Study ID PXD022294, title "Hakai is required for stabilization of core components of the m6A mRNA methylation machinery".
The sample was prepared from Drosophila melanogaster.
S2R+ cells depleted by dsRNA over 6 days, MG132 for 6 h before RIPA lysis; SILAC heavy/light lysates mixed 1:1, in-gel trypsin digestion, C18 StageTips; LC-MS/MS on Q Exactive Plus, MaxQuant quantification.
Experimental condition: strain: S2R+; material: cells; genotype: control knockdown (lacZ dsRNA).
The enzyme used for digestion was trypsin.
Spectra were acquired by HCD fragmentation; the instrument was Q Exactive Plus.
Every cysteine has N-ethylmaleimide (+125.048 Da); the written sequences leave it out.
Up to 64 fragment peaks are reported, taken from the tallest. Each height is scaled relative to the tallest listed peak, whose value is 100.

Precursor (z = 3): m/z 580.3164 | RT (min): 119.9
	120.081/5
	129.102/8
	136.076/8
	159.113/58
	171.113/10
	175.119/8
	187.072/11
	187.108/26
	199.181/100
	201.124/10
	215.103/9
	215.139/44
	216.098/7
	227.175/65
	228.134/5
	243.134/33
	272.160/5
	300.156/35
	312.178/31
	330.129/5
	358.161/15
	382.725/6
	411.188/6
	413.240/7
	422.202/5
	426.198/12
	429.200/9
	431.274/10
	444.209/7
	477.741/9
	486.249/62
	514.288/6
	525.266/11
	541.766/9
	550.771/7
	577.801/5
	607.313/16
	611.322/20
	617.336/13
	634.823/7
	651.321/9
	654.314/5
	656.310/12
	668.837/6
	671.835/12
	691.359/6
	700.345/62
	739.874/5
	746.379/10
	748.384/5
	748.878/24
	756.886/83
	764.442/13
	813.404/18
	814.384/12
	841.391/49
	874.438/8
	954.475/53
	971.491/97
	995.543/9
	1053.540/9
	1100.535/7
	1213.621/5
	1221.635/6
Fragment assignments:
129.102: y(1)-H2O+
171.113: internal-LG
187.072: internal-GE
199.181: a(2)+
227.175: b(2)+
300.156: internal-LGE
413.240: internal-LLGE
429.200: internal-GELE
431.274: y(3)+
477.741: y(8)-NH3++
486.249: y(8)++
541.766: y(9)-H2O++
550.771: y(9)++
607.313: y(10)++
617.336: y(5)+
671.835: y(11)++
700.345: y(12)++
746.379: y(6)+
756.886: y(13)++
874.438: y(7)+
971.491: y(8)+
1100.535: y(9)+
1213.621: y(10)+
Putative peptide: LLLGELEPQEGEQRK (very high)
Modifications: none | Molecular formula: C75H127N21O26 | Calculated monoisotopic mass: 1737.9261 Da | Error: +0.7 ppm | Matched intensity: 52% | Cleavages seen: 10 of 14 | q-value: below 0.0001 | Observed mass: 1737.927 Da | Residues the ladder does not order: G11-E12, Q13-K15
Looks chimeric with: IEDLNTVLGQTQDHR (3+), giving y(1)+ 175.119, b(2)+ 243.134, y(2)+ 312.178, b(3)+ 358.161, y(5)+ 656.310, y(7)+ 841.391, y(8)+ 954.475, y(9)+ 1053.540